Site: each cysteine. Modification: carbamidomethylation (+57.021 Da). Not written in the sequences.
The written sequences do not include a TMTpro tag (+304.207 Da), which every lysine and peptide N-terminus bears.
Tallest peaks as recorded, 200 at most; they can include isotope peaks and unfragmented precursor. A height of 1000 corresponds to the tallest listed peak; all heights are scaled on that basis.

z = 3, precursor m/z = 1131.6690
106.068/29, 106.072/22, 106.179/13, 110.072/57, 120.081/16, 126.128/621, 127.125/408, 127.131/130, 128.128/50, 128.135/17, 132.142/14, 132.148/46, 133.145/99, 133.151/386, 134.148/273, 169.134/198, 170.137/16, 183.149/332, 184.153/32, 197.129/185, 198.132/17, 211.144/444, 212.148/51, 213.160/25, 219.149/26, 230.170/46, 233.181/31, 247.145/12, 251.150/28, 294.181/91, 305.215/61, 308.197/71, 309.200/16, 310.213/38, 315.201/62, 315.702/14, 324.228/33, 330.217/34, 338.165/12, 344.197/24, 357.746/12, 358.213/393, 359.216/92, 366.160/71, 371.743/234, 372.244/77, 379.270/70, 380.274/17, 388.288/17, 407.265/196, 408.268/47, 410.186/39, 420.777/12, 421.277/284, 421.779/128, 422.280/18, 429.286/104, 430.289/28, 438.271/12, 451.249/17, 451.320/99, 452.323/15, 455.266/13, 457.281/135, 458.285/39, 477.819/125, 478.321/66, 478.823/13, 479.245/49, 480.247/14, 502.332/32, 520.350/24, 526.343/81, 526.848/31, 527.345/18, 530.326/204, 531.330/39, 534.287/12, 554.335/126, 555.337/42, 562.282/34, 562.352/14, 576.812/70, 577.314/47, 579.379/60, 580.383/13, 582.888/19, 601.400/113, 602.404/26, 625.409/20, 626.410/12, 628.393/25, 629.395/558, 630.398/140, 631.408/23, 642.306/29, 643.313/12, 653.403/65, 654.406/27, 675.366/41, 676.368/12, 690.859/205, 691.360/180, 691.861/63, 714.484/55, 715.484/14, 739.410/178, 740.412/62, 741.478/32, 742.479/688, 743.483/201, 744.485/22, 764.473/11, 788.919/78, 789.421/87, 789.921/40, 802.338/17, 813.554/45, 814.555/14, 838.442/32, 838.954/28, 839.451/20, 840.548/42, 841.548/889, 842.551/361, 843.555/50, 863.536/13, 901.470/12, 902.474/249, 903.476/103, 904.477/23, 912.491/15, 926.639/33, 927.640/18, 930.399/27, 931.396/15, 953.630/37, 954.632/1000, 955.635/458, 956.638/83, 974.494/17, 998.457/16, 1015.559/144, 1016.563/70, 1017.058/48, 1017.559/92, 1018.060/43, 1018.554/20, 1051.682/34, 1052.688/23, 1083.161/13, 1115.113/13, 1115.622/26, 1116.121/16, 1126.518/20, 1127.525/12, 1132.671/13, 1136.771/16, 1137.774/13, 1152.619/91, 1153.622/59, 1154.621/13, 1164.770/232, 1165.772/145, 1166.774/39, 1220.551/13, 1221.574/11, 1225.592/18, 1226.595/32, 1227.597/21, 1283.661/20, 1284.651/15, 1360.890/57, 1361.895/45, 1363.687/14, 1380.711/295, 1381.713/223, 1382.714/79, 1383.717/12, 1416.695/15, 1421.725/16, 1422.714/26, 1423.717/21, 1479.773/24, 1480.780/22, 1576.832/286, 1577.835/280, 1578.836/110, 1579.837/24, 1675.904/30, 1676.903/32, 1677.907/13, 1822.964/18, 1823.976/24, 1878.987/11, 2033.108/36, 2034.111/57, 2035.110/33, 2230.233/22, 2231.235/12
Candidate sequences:
  PQVIVLPIPVPIFVPVPMHLYCQK | 0.99
Chemical formula: C151[13C]14H264N32[15N]4O35S2
Monoisotopic mass: 3391.9777 Da
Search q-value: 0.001
Protein match: Zinc finger MYM-type protein 3 (ZMYM3, Q14202)
Position in protein: 862-885
Order taken from the database: P1-Q2, P9-V10, P11-I12
Ions assigned:
mz,ion
451.320,y(1) +K
579.379,y(2) +Q
739.410,y(3) +C
902.474,y(4) +Y
1015.559,y(5) +L
1152.619,y(6) +H
576.812,y(6)^2
1283.661,y(7) +M
1380.711,y(8) +P
690.859,y(8)^2
1479.773,y(9) +V
1576.832,y(10) +P
788.919,y(10)^2
1675.904,y(11) +V
1822.964,y(12) +F
2033.108,y(14) +PI
1115.113,y(16)^2 +PV
530.326,b(2) +PQ
629.395,b(3) +V
742.479,b(4) +I
841.548,b(5) +V
954.632,b(6) +L
1051.682,b(7) +P
1164.770,b(8) +I
1360.890,b(10) +PV
562.352,y(2)-NH3
1363.687,y(8)-NH3
502.332,a(2)
601.400,a(3)
714.484,a(4)
813.554,a(5)
926.639,a(6)
1136.771,a(8)
169.134,int. PV-CO
183.149,int. LP-CO
197.129,int. PV
211.144,int. LP
213.160,int. VI
219.149,int. FV-CO
247.145,int. FV
251.150,int. HL
294.181,int. PVP
308.197,int. PIP
310.213,int. VLP
324.228,int. LPI
344.197,int. FVP
358.213,int. PIF
366.160,int. PMH
407.265,int. PIPV
457.281,int. VPIF
479.245,int. PMHL
554.335,int. PVPIF
562.282,int. PVPMH
642.306,int. PMHLY
653.403,int. PVPIFV
675.366,int. PVPMHL
802.338,int. PMHLYC
110.072,H immonium
120.081,F immonium
305.215,intact tag
126.128,reporter ion
127.125,reporter ion
127.131,reporter ion
128.128,reporter ion
128.135,reporter ion
132.142,reporter ion
132.148,reporter ion
133.145,reporter ion
133.151,reporter ion
134.148,reporter ion
170.137,int. PV-CO isotope
184.153,int. LP-CO isotope
198.132,int. PV isotope
212.148,int. LP isotope
309.200,int. PIP isotope
359.216,int. PIF isotope
408.268,int. PIPV isotope
452.323,y(1) isotope
458.285,int. VPIF isotope
480.247,int. PMHL isotope
531.330,b(2) isotope
555.337,int. PVPIF isotope
577.314,y(6)^2 isotope
580.383,y(2) isotope
602.404,a(3) isotope
630.398,b(3) isotope
643.313,int. PMHLY isotope
654.406,int. PVPIFV isotope
676.368,int. PVPMHL isotope
691.360,y(8)^2 isotope
691.861,y(8)^2 2nd isotope
715.484,a(4) isotope
740.412,y(3) isotope
743.483,b(4) isotope
744.485,b(4) 2nd isotope
789.421,y(10)^2 isotope
789.921,y(10)^2 2nd isotope
814.555,a(5) isotope
842.551,b(5) isotope
843.555,b(5) 2nd isotope
903.476,y(4) isotope
904.477,y(4) 2nd isotope
927.640,a(6) isotope
955.635,b(6) isotope
956.638,b(6) 2nd isotope
1016.563,y(5) isotope
1052.688,b(7) isotope
1115.622,y(16)^2 isotope
1116.121,y(16)^2 2nd isotope
1137.774,a(8) isotope
1153.622,y(6) isotope
1154.621,y(6) 2nd isotope
1165.772,b(8) isotope
1166.774,b(8) 2nd isotope
1361.895,b(10) isotope
1381.713,y(8) isotope
1382.714,y(8) 2nd isotope
1383.717,y(8) 3rd isotope
1480.780,y(9) isotope
1577.835,y(10) isotope
1578.836,y(10) 2nd isotope
1579.837,y(10) 3rd isotope
1676.903,y(11) isotope
1677.907,y(11) 2nd isotope
1823.976,y(12) isotope
2034.111,y(14) isotope
2035.110,y(14) 2nd isotope

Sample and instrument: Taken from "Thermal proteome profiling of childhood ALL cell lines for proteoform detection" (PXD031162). The sample was prepared from Homo sapiens. Experimental condition: material: cells; health: childhood B cell precursor acute lymphoblastic leukemia; extract: soluble protein after heat treatment; fraction: 56. Digestion was done with trypsin. MS/MS on Q Exactive HF, fragmentation by HCD.